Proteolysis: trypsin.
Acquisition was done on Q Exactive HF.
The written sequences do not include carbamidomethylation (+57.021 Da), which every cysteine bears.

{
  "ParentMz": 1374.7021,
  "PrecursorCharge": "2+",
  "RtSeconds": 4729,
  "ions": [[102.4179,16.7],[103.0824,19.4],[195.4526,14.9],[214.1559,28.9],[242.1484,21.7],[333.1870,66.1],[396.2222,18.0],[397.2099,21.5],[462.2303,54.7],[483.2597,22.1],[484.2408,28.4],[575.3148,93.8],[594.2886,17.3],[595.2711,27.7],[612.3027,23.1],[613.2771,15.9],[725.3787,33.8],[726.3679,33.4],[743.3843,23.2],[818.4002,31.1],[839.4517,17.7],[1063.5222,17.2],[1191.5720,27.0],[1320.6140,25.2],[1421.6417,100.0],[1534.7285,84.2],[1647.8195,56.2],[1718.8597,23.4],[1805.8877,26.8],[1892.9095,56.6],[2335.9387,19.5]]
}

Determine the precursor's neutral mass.
Take the m/z, subtract 1.00728, multiply what remains by 2, and you get 2747.390 Da.

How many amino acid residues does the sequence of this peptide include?
25 residues long.

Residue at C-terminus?
R (arginine).

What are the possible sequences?
#1 QITASELLSSAIITEEMLQDLETGR | secure, 99%

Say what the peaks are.
214.1559 is a2; 242.1484 is b2; 333.1870 is y3; 396.2222 is b4-H2O; 397.2099 is b4-NH3; 462.2303 is y4; 483.2597 is b5-H2O; 484.2408 is b5-NH3; 575.3148 is y5; 612.3027 is b6-H2O; 613.2771 is b6-NH3; 725.3787 is b7-H2O; 726.3679 is b7-NH3; 743.3843 is b7; 818.4002 is y7; 839.4517 is b8-NH3; 1191.5720 is y10; 1320.6140 is y11; 1421.6417 is y12; 1534.7285 is y13; 1647.8195 is y14; 1718.8597 is y15; 1805.8877 is y16; 1892.9095 is y17